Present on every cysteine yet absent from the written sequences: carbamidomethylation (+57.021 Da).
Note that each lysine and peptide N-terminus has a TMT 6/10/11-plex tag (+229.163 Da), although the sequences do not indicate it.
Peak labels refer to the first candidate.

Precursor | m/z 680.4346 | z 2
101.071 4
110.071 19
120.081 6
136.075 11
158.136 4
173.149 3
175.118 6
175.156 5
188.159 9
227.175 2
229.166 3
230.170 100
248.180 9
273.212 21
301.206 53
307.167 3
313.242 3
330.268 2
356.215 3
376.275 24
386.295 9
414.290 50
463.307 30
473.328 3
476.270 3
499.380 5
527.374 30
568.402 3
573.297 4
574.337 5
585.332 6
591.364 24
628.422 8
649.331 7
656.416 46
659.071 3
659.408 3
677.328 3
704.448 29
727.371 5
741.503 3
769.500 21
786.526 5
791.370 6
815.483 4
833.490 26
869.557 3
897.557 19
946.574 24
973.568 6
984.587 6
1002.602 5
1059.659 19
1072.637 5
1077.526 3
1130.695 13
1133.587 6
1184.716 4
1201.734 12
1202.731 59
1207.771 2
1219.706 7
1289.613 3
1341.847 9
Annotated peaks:
m/z 376.275: y1+
m/z 463.307: y2+
m/z 591.364: y3+
m/z 704.448: y4+
m/z 833.490: y5+
m/z 946.574: y6+
m/z 1059.659: y7+
m/z 301.206: b1+
m/z 414.290: b2+
m/z 527.374: b3+
m/z 656.416: b4+
m/z 769.500: b5+
m/z 897.557: b6+
m/z 984.587: b7+
m/z 574.337: y3-NH3+
m/z 815.483: y5-H2O+
m/z 273.212: a1+
m/z 386.295: a2+
m/z 499.380: a3+
m/z 628.422: a4+
m/z 741.503: a5+
m/z 869.557: a6+
m/z 227.175: internal-LL
m/z 356.215: internal-LLE
m/z 101.071: imm. Q
m/z 230.170: whole tag
Suggested sequence: ALLELQSK (99%)
PTMs: only the fixed ones
Formula: C56[13C]8H112N12[15N]2O17
Theoretical neutral mass: 1358.8539 Da
Matched intensity: 68%
Bond coverage: 7 of 7
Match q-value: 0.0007
Source protein: 40S ribosomal protein S25 (NEMVEDRAFT_v1g190935, A7SKY1)
Organism: Nematostella vectensis
Observed mass: 1358.855 Da

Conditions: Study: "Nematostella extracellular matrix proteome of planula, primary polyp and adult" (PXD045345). This sample is of Nematostella vectensis origin. Protease: trypsin. What were the spectra measured on? Q Exactive.